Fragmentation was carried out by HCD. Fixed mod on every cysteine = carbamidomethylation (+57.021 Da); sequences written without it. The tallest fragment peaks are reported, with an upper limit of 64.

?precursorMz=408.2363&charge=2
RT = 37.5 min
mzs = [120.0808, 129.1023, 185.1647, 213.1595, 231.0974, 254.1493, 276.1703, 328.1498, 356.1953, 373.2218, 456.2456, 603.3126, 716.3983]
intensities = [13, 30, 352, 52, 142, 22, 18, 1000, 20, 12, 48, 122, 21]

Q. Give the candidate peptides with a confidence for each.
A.
1. VIFKPPD (confidence 99%)

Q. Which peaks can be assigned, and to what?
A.
  120.0808 imm. F
  185.1647 a2
  213.1595 b2
  231.0974 y2
  276.1703 int(FK)
  328.1498 y3
  373.2218 int(FKP)
  456.2456 y4
  603.3126 y5
  716.3983 y6

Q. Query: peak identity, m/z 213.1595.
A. m/z: 213.1595 | Ion: b2 | Description: the first 2 residues (VI), charge 1+

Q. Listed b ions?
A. b2.

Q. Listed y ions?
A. y2, y3, y4, y5 and y6.